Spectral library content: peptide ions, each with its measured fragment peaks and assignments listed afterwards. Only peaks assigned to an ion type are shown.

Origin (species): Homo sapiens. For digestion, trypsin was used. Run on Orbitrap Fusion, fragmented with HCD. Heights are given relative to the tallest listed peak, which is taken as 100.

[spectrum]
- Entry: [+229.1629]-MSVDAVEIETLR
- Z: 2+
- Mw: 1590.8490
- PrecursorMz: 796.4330
n                      Mass                   Relative intensity (%) annotation
1                      158.092                16                     y1-NH3
2                      175.119                83                     y1
3                      187.143                11                     int TL-CO
4                      215.139                12                     int TL
5                      230.170                100                    tag ion
6                      243.134                7                      int EI
7                      271.176                12                     y2-NH3
8                      288.203                11                     y2
9                      300.155                5                      int AVE
10                     333.215                32                     a1
11                     361.210                36                     b1
12                     372.224                7                      y3-NH3
13                     373.172                5                      int SVDA
14                     389.251                35                     y3
15                     420.247                8                      a2
16                     448.243                29                     b2
17                     518.295                8                      y4
18                     519.315                10                     a3
19                     547.314                8                      b3
20                     631.377                29                     y5
21                     662.338                64                     b4
22                     733.375                54                     b5
23                     760.420                11                     y6
24                     787.423                8                      precursor-H2O 2+
25                     832.444                36                     b6
26                     859.483                8                      y7
27                     930.526                70                     y8
28                     933.494                7                      a7
29                     961.485                68                     b7
30                     1045.550               21                     y9
31                     1074.567               15                     b8
32                     1144.625               10                     y10
33                     1203.614               12                     b9
34                     1231.653               39                     y11
35                     1286.645               5                      b10-H2O
Confidence: confident, 99%